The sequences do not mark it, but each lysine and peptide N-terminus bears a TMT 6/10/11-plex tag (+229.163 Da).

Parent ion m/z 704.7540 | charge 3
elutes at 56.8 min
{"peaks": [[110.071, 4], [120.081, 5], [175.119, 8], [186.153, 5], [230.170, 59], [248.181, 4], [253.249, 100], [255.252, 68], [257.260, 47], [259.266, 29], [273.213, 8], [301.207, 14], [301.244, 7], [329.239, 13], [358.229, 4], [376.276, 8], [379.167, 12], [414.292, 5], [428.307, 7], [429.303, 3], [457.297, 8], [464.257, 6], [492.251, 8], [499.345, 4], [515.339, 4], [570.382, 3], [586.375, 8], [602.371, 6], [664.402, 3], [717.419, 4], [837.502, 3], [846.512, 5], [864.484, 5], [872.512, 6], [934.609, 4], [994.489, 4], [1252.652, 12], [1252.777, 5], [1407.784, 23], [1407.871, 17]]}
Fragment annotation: 376.276 y1 +K; 934.609 y4 +SNK; 329.239 b1 +V; 428.307 b2 +V; 499.345 b3 +A; 586.375 b4 +S; 717.419 b5 +M; 864.484 b6 +F; 301.244 a1; 120.081 Imm-F; 230.170 cleaved tag
Candidates: {"VVASMFNTVSNKK": "fairly confident, 90%"}
Bonds covered: 8 of 12
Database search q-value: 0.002
Species: Pisum sativum
Precursor neutral mass: 2111.240 Da

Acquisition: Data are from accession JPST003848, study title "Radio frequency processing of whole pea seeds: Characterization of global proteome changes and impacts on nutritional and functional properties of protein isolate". Biological source: Lathyrus oleraceus subsp. oleraceus. Recorded for this sample: material: seed protein isolate. Enzyme used for proteolysis: trypsin. The mass spectrometer was Q Exactive.